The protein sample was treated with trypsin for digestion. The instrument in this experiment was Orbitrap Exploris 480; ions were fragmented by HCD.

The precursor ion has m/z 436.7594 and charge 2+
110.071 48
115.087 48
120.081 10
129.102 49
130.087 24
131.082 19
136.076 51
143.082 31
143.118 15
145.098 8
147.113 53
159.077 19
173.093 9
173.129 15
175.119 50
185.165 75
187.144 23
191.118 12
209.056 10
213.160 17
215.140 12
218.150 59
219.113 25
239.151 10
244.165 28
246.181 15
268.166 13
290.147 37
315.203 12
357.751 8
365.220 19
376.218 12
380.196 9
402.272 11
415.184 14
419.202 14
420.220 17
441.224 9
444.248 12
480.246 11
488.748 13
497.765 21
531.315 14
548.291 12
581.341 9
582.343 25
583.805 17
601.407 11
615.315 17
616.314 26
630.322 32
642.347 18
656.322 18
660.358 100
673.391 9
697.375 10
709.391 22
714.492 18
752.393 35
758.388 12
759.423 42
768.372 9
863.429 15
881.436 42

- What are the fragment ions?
  y1+ +K: 147.11
y2+ +V: 246.18
y4+ +GV: 402.27
y5+ +E: 531.32
y6+ +E: 660.36
y7+ +V: 759.42
b2+ +LV: 213.16
y1-H2O+: 129.10
y1-NH3+: 130.09
y6-H2O+: 642.35
a2+: 185.17
int(VEEG): 415.18

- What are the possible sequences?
  LVEEGVVK, 99%
Another precursor seems to contribute: AAATLEGSKDFAK/3 at m/z 436.90, with b2+ 143.08, y2+ 218.15, y3+ 365.22, y4+ 480.25, y7+ 752.39, y8+ 881.44